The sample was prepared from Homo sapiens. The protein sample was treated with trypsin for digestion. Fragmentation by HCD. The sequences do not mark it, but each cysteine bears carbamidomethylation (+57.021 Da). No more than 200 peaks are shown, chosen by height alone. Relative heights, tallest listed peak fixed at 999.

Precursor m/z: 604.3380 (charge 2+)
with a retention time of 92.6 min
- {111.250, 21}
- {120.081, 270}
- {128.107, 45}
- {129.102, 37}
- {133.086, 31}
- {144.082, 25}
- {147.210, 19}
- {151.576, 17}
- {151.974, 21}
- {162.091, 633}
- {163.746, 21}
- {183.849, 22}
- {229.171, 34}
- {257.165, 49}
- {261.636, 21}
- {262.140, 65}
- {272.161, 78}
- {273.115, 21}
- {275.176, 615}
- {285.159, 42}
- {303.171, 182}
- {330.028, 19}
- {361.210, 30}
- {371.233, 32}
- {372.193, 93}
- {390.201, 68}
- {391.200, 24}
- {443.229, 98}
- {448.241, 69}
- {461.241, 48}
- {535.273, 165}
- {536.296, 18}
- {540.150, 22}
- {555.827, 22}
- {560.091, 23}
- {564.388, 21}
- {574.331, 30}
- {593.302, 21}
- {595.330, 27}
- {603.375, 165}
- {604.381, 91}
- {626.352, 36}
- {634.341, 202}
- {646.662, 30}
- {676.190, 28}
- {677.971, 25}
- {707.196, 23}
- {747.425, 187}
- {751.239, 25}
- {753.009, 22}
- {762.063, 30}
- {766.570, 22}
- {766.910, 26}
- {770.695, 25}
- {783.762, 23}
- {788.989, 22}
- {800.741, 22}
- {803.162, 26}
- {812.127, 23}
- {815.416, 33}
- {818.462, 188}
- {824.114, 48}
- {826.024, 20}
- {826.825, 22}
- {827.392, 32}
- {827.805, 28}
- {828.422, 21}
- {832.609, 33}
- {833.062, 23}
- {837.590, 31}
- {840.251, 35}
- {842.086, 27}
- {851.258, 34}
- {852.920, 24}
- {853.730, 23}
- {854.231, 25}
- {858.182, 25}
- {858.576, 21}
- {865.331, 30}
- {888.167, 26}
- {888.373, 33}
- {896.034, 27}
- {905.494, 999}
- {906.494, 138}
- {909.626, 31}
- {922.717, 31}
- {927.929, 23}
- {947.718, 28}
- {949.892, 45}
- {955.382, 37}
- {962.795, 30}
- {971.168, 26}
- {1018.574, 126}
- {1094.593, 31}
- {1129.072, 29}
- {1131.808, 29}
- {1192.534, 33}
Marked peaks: y2 +DK (262.140), y3 +V (361.210), y4 +S (448.241), y5 +S (535.273), y6 +V (634.341), y7 +I (747.425), y8 +A (818.462), y9 +S (905.494), y10 +L (1018.574), b2 +[Acetyl]-FL (303.171), b3 +S (390.201), b4 +A (461.241), y1-H2O (129.102), b2-H2O (285.159), b3-H2O (372.193), b4-H2O (443.229), a1 (162.091), a2 (275.176), precursor-H2O(2+) (595.330), int. LSA (272.161), F immonium (120.081), y9 M+1 (906.494)
Best hit: [Acetyl]-FLSAIVSSVDK
How sure: 0.90
Modified residues: acetylation on the N-terminus
Chemical formula: C55H90N12O18
Mass error: +9.8 ppm
Cleavages seen: 9 of 10
Taxon: Homo sapiens
Residues whose order the peaks leave open: D10-K11